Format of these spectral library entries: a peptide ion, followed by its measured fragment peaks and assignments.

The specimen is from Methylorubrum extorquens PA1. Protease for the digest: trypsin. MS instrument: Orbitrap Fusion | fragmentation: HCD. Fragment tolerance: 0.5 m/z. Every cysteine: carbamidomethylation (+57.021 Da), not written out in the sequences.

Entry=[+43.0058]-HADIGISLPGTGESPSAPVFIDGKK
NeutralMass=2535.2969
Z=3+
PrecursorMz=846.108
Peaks
136.18  20
181.01  36 (b1+)
187.09  22
238.18  25
251.97  25 (b2+)
332.13  32 (y3+)
350.15  32
367.28  40
414.33  26
432.35  18
442.41  33
447.30  22 (y4+)
452.06  22
452.70  31
480.24  41 (b4+)
490.65  18
529.21  20
537.23  27 (b5+)
560.33  18 (y5+)
579.82  89 (y11++)
596.36  23
607.21  19
623.39  43 (y12++)
624.32  20
650.26  54 (b6+)
683.54  17
694.54  32
704.15  22
707.62  26
710.98  20
719.51  49
737.37  21 (b7+)
749.65  20
768.77  18
784.33  21
795.63  20 (y16++)
806.11  18
810.90  19
815.42  34
826.67  18
830.46  19
832.47  82
833.54  26
834.47  35
835.49  25
840.36  40 (p-H2O+++)
870.68  21
903.49  100 (y8+)
904.49  48 (y8+ M+1)
912.63  28
939.46  20
943.38  45
975.09  28
998.53  22
1049.41  24
1058.35  24
1061.72  22 (y10+)
1062.70  26
1151.60  22
1158.71  58 (y11+)
1159.77  86
1213.59  21
1229.76  22
1376.95  18
$$$$
Match probability: 90%

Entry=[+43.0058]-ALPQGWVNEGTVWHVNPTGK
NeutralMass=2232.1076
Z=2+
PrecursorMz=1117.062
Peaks
204.31  5 (y2+)
226.02  27
228.10  5 (b2+)
243.98  5
256.32  4
283.08  18
300.08  5
305.09  4 (y3+)
340.09  4
384.15  10
402.27  16 (y4+)
436.30  4 (b4-NH3+)
441.22  19
469.14  14
498.15  4
499.53  4
510.27  4 (b5+)
516.29  18 (y5+)
540.30  8
568.41  6
601.50  5
615.41  6 (y6+)
653.69  4
682.31  10
683.50  8
752.46  11 (y7+)
759.27  4
784.94  4
789.61  4
800.06  9
809.68  4
811.51  4
846.69  6
863.38  4
882.56  4
891.06  5 (y16++)
938.38  17 (y8+)
947.17  7
955.72  4
972.61  4
986.08  26
994.92  26
995.87  7
1003.70  100 (y18++)
1004.50  8
1013.20  4
1013.86  5
1051.34  5
1052.33  7
1060.25  27 (y19++)
1067.56  4 (a10+)
1093.23  5
1095.83  14
1108.73  6
1195.66  23 (y11+)
1324.62  8 (y12+)
1391.82  4
1438.76  14 (y13+)
1439.92  4 (y13+ M+1)
1517.83  6
1537.91  18 (y14+)
1538.81  6 (y14+ M+1)
1780.98  4 (y16+)
1908.91  4 (y17+)
$$$$
Match probability: 85%

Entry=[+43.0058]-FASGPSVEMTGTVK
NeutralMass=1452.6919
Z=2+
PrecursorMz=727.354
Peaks
120.22  64 (imm F)
129.24  14
143.07  16
147.14  16 (y1+)
162.99  61 (a1+)
171.05  11
172.16  15
185.10  17
191.09  76 (b1+)
219.23  12
224.09  11
244.11  16 (b2-H2O+)
260.16  10
262.05  71 (b2+)
272.16  12
285.20  37
311.20  11
313.13  11
331.09  30 (b3-H2O+)
349.08  12 (b3+)
356.17  21
388.03  28 (b4-H2O+)
400.96  13
404.27  18 (y4+)
443.10  11
444.41  12
463.44  14
478.15  13
479.04  14
501.05  11
517.10  10
519.31  32
524.82  73 (y10++)
529.22  10
531.89  37
543.79  12
571.31  19
574.55  12
602.03  14
610.37  24
623.40  22
636.43  34 (y6+)
649.62  10
664.80  11
675.25  11
686.50  23
765.38  54 (y7+)
766.27  11 (y7+ M+1)
778.18  13
788.53  24
801.78  12
864.35  20 (y8+)
884.77  11
915.91  17
941.31  11
951.74  14
952.71  11
1004.63  14
1011.95  12
1048.60  100 (y10+)
1105.60  23 (y11+)
1148.62  18
1192.54  19 (y12+)
1263.77  11 (y13+)
$$$$
Match probability: 85%

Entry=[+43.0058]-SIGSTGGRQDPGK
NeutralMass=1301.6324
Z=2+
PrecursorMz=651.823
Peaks
129.17  10 (y1-H2O+)
130.16  4
147.12  9 (y1+)
173.14  10
175.14  4
186.19  4 (y2-H2O+)
204.16  7 (y2+)
216.14  4 (a2+)
226.11  5 (b2-H2O+)
283.07  6
301.12  100 (y3+ or b3+)
302.15  14
355.17  9
371.38  4
449.13  4
452.73  5
456.45  5
458.66  4
466.24  4
492.55  5
496.45  4
501.52  7
506.96  4
512.19  4
512.94  7
514.21  4
521.66  6
525.54  4
530.32  10 (y11++)
534.22  5
536.67  4
547.44  4
550.50  4
555.39  5
569.10  3
571.51  3
578.10  4
581.68  6
586.85  15 (y12++)
587.58  3
588.53  4
606.57  4
610.58  4
615.53  5
619.45  14
621.15  5
625.56  4
630.44  32
631.38  3
633.95  6
643.14  17 (p-H2O++)
670.82  5
759.31  7 (b8+)
814.51  6 (y8+)
840.44  6
915.56  9 (y9+)
959.62  11
960.50  4
985.51  9 (b10-NH3+ or y10-NH3+)
1002.54  65 (y10+)
1003.54  18 (y10+ M+1)
1059.65  7 (y11+)
1060.42  4
1174.65  4
$$$$
Match probability: 90%